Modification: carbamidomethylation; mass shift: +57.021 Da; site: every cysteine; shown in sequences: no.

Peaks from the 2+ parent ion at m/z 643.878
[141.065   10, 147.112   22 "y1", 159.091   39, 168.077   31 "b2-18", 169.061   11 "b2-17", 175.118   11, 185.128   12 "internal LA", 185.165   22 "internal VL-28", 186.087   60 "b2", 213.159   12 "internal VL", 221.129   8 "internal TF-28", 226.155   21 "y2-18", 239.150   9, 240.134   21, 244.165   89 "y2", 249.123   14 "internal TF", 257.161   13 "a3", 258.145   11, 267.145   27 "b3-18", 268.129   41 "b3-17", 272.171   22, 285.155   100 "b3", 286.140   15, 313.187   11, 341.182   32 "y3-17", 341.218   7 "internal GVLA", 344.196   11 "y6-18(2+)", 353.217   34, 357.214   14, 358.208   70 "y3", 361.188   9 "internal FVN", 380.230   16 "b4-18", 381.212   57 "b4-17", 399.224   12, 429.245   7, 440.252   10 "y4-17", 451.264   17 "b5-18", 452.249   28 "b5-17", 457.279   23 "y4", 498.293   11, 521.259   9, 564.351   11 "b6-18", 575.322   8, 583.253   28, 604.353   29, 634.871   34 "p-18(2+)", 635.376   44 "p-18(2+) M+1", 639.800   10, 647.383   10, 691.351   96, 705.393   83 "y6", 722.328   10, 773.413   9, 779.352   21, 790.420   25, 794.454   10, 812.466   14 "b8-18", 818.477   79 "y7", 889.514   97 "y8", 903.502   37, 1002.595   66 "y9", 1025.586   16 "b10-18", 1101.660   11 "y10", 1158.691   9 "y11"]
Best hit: QGVLALTFVNPK 99%
Modified residues: none | Intensity explained: 70% | Cleavages seen: 10 of 11

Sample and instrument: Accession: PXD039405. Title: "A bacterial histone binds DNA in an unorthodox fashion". Enzymatic digestion was performed using trypsin. Fragmentation used: HCD.